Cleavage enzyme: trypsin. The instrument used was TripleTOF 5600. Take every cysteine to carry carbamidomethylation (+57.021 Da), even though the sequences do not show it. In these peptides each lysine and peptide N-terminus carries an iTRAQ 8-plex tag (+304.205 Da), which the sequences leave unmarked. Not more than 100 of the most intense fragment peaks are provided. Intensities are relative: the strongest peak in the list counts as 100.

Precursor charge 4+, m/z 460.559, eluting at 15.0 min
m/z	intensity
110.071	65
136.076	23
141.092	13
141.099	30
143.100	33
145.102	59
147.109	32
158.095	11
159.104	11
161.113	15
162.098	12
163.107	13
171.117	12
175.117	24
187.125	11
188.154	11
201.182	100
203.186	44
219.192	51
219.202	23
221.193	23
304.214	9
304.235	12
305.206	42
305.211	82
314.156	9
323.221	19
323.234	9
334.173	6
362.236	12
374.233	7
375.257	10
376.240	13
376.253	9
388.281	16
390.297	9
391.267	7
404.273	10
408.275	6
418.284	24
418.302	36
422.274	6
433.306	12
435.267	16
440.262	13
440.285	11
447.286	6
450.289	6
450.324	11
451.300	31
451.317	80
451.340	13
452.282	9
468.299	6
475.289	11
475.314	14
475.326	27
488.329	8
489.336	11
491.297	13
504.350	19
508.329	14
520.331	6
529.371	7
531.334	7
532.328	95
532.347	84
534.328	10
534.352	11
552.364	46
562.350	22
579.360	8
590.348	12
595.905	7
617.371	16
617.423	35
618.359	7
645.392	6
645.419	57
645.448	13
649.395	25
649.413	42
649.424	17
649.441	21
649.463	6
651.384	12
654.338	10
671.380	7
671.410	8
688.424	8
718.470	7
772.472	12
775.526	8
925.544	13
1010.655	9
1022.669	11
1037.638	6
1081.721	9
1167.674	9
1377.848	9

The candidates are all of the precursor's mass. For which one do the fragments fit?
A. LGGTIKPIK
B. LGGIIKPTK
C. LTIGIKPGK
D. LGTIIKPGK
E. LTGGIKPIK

B
Per candidate, the matched b and y ions number 4 for A, 9 for B, 2 for C, 3 for D and 2 for E.

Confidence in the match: 0.99
Labelled peaks: 305.211: intact tag | 390.297: a1 | 418.302: b1 | 433.306: y1-H2O | 451.317: y1 | 475.314: b2 | 504.350: a3 | 532.347: b3 | 534.352: y2-H2O | 552.364: y2 | 595.905: b6(2+) | 617.423: a4 | 645.419: b4 | 645.448: y6-H2O(2+) | 649.424: y3 | 1081.721: y4